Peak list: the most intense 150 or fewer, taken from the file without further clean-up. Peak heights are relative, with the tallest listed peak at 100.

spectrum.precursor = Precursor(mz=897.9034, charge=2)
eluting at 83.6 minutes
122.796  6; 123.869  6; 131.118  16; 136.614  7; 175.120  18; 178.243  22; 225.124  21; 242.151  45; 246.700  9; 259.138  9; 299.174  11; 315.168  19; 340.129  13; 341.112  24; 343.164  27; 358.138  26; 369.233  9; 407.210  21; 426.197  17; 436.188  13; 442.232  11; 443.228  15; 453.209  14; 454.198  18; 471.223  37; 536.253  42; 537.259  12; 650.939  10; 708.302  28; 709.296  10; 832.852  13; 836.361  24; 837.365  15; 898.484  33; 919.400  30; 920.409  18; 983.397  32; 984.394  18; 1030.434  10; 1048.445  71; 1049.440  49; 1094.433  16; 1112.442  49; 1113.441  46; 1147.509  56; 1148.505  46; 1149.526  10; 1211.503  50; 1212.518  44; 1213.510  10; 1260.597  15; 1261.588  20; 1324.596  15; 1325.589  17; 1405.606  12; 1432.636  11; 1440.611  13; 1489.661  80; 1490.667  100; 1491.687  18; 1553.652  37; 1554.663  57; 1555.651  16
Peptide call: IQGGDIVEM(ox)QGDEMTR
Est. probability: 0.99
Modified residues: oxidation on M9
Chemical formula: C71H119N21O29S2
Theoretical neutral mass: 1793.7924 Da
Error: -0.1 ppm
Share of listed intensity explained: 70%
Bond coverage: 11 of 15
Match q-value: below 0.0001
Protein: Isocitrate dehydrogenase [NADP] (idh-1, H9G2T4)
Precursor neutral mass: 1793.792 Da
Residues the ladder does not order: I1-Q2, G4-D5, G11-D12, M14-T15
Marked peaks: 1490.667 -> y14-CH4SO M+1, 1489.661 -> y14-CH4SO, 1048.445 -> y9-CH4SO, 1147.509 -> y10-CH4SO, 1211.503 -> y10, 1112.442 -> y9, 1049.440 -> y9-CH4SO M+1, 1113.441 -> y9 M+1, 1148.505 -> y10-CH4SO M+1, 242.151 -> b2, 536.253 -> y4, 471.223 -> b5, 983.397 -> y8, 919.400 -> y8-CH4SO, 708.302 -> y6, 343.164 -> internal-GGDI, 358.138 -> internal-QGGD, 836.361 -> y7, 407.210 -> y3, 225.124 -> b2-NH3, 984.394 -> y8 M+1, 454.198 -> b5-NH3, 175.120 -> y1, 920.409 -> y8-CH4SO M+1, 1325.589 -> y11 M+1, 1094.433 -> y9-H2O, 1260.597 -> y11-CH4SO, 1324.596 -> y11, 837.365 -> y7 M+1, 443.228 -> a5, 453.209 -> b5-H2O, 832.852 -> y15-NH3++, 537.259 -> y4 M+1, 1432.636 -> y13-CH4SO, 299.174 -> b3, 259.138 -> y2-NH3

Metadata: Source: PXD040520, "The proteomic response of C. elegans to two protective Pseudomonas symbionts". Taxonomy: Caenorhabditis elegans. Proteolysis was carried out with trypsin. Instrument = Orbitrap Fusion Lumos; fragmentation = HCD.